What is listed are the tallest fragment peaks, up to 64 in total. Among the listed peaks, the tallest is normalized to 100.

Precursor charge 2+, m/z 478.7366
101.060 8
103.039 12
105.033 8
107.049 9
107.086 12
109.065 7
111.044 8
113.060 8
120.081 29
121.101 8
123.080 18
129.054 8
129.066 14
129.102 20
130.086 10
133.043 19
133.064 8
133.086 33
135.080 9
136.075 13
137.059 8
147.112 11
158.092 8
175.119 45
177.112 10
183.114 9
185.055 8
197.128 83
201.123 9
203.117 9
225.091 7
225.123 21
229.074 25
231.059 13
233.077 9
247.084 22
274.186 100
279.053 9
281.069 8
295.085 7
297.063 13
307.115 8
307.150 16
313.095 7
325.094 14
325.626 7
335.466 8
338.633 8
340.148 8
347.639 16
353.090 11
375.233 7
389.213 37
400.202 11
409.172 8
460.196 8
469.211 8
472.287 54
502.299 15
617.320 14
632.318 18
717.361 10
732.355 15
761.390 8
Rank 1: (pyro)-QIDDIDVR
Estimated confidence: 0.99
Close rivals: n/a
Mods: cyclisation to pyroglutamate on the N-terminus | Calculated mass: 955.4611 Da | Mass error: -2.5 ppm | Bond coverage: 6 of 7 | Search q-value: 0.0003 | Protein's organism: Homo sapiens | Observed mass: 955.459 Da | Residues the ladder does not order: Q1-I2
Ions assigned: y1-NH3+ 158.092; y1+ 175.119; a2+ 197.128; b2+ 225.123; y2+ 274.186; b3+ 340.148; y3+ 389.213; y4+ 502.299; y5+ 617.320; y6+ 732.355

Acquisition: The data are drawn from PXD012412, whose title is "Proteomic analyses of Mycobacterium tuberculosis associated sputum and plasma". The study covers Mycobacterium tuberculosis and Homo sapiens. The sample: material: blood plasma; extract: FASP tryptic digest. Peptides were produced with trypsin as the protease. MS2 spectra: HCD, acquired on Q Exactive.